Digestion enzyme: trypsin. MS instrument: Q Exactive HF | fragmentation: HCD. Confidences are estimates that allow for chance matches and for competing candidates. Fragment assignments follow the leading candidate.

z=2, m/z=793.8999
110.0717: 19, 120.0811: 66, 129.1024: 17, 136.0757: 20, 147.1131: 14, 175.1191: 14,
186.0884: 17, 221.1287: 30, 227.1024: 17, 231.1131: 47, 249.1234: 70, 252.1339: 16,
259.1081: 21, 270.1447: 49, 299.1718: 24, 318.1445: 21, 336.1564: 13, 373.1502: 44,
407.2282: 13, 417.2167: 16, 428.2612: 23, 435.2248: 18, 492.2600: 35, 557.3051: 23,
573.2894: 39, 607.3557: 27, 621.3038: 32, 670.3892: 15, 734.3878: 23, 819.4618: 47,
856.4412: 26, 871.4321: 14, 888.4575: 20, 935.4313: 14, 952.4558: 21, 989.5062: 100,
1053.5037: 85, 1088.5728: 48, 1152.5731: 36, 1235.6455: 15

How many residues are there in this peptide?
Residues: 13.

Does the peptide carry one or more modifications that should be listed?
Yes. Present: dioxidation on W7 and oxidation on M12.

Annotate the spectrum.
imm(F) at 120.0811, y1+ at 175.1191, b3-H2O+ at 270.1447, internal STF-H2O at 318.1445, internal STF at 336.1564, a4+ at 407.2282, b4-H2O+ at 417.2167, y4-CH4SO+ at 428.2612, b4+ at 435.2248, y4+ at 492.2600, y5-CH4SO+ at 557.3051, y5+ at 621.3038, y6-CH4SO+ at 670.3892, y6+ at 734.3878, y7-CH4SO+ at 888.4575, y7-NH3+ at 935.4313, y7+ at 952.4558, y8-CH4SO+ at 989.5062, y8+ at 1053.5037, y9-CH4SO+ at 1088.5728, y10-CH4SO+ at 1235.6455

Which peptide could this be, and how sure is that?
1. VSTFVTW[Dioxidation]IEGIM[Oxidation]R [0.90]

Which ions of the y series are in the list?
y1, y4, y5, y6, y7 and y8.